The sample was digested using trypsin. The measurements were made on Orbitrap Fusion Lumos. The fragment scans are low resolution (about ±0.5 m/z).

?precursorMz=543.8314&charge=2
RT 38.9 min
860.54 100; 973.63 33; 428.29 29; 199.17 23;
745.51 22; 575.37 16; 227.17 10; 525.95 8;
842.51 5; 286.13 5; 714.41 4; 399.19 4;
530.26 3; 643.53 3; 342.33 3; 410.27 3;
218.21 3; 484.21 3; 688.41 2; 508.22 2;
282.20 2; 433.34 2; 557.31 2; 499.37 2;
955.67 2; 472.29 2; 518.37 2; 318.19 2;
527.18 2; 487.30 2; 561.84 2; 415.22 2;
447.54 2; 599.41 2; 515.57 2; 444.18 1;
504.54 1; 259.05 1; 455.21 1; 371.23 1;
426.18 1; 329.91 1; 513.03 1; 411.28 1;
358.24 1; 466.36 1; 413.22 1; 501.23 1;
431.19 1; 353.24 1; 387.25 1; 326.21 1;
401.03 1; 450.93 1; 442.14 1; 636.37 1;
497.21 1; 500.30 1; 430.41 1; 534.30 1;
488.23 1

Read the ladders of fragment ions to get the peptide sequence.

The precursor ion (m/z 543.8314, charge 2+) has a neutral mass of 1085.648 Da.

y-ion series, C-terminus onward, starting at 19.018 (water plus a proton):
y2 218.21: +199.19 = possibly A + K/Q (order not shown)
y4 428.29: +210.08 = possibly L/I + P (order not shown)
y5 575.37: +147.08 = F
y6 688.41: +113.04 = L/I
y7 745.51: +57.10 = G
y8 860.54: +115.03 = D
y9 973.63: +113.09 = L/I
Final y -> MH+: 113.03 = L/I

From the N-terminus, the b series, with one proton (1.007) as its origin:
b2 227.17: +226.16 = possibly E + P, or L/I + L/I (order not shown)
b3 342.33: +115.16 = D
b4 399.19: +56.86 = G

Reading, N- to C-terminus: LLDGLF[210.08][199.19] (unresolved stretches are given as masses). L = Leu or Ile.

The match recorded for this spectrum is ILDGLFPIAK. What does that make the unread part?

210.08 = PI (calculated 210.137)
199.19 = AK (calculated 199.132)
The whole peptide comes to 1085.648 Da, against 1085.648 measured.

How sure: 99%
Peak labels: 199.17: a2 | 218.21: y2 | 227.17: b2 | 342.33: b3 | 399.19: b4 | 410.27: y4-H2O | 428.29: y4 | 557.31: y5-H2O | 575.37: y5 | 688.41: y6 | 745.51: y7 | 842.51: y8-H2O | 860.54: y8 | 973.63: y9